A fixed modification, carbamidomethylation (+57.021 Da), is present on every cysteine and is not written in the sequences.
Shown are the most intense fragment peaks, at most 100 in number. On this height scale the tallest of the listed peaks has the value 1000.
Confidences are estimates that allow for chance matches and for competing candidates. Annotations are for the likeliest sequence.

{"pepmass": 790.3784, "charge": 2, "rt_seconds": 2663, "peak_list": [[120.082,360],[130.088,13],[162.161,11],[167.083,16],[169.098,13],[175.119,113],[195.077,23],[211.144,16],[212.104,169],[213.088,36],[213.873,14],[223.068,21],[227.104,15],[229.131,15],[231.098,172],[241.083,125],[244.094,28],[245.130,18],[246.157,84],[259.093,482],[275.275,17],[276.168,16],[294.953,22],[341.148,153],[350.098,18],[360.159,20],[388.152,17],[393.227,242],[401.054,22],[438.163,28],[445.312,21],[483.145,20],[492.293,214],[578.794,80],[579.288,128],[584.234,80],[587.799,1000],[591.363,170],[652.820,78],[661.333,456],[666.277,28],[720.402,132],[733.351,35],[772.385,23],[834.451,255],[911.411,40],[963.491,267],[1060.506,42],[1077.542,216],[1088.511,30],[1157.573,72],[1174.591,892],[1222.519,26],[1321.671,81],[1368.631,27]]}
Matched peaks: y10²⁺ 587.799 | y10 1174.591 | b2 259.093 | y11²⁺ 661.333 | imm(F) 120.082 | y8 963.491 | y7 834.451 | y3 393.227 | y9 1077.542 | y4 492.293 | a2 231.098 | y5 591.363 | int PN 212.104 | int PNE 341.148 | y6 720.402 | y10-NH3²⁺ 579.288 | b2-H2O 241.083 | y1 175.119 | y2 246.157 | y11 1321.671 | int PNENQ(+0.98) 584.234 | y10-H2O²⁺ 578.794 | y11-NH3²⁺ 652.820 | y10-NH3 1157.573 | y9-NH3 1060.506 | int NE 244.094 | int FP 245.130 | b3-H2O 388.152 | y2-NH3 229.131
Candidate sequences:
  EEFPNENQ(+0.98)VVFAR 95%
PTMs: deamidation on Q8; Theoretical neutral mass: 1578.7314 Da; Error: +6.8 ppm; Matched intensity: 91%; Bonds covered: 11 of 12; Protein's organism: Homo sapiens; Neutral mass: 1578.742 Da; Stretches of unproven order: none

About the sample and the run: Organism(s): Homo sapiens. The enzyme used for digestion was trypsin. Ions fragmented via HCD.